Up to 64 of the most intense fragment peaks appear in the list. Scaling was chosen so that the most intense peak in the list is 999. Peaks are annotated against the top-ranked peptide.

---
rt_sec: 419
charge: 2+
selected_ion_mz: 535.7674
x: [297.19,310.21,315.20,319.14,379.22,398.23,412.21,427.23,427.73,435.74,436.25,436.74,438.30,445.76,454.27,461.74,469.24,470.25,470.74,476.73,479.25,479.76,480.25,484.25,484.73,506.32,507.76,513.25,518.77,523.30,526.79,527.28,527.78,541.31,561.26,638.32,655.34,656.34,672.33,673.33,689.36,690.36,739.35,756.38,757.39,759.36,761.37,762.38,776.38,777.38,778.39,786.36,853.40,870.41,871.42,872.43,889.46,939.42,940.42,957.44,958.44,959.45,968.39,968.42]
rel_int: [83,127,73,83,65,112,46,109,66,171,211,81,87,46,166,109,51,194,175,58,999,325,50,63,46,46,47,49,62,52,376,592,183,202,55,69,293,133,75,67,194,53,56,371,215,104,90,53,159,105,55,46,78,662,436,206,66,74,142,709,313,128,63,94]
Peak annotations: 297.19 [b3-H2O], 310.21 [y2], 315.20 [b3], 398.23 [b4-H2O], 435.74 [y7 2+], 438.30 [y3], 479.25 [y8 2+], 513.25 [b5-NH3], 523.30 [y4-H2O], 526.79 [p-H2O 2+], 541.31 [y4], 638.32 [y5-NH3], 655.34 [y5], 656.34 [y5 isotope], 739.35 [y6-NH3], 756.38 [y6], 757.39 [y6 isotope], 761.37 [b7], 762.38 [b7 isotope], 853.40 [y7-NH3], 870.41 [y7], 871.42 [y7 isotope], 889.46 [b8], 939.42 [y8-H2O], 940.42 [y8-NH3], 957.44 [y8], 958.44 [y8 isotope]
Peptide call: LSNTNCKKY, high, 99%
Mods: none | Molecular formula: C45H75N13O15S | Share of listed intensity explained: 59% | Backbone bonds with an ion: 8 of 8 | Taxon: Bos taurus | Order not shown by the fragments: none

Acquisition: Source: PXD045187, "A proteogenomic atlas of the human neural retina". Material from Homo sapiens was analysed. The protease here was chymotrypsin. Instrument used: timsTOF Pro 2. Fragments were measured at unit resolution, so match them within 0.5 m/z.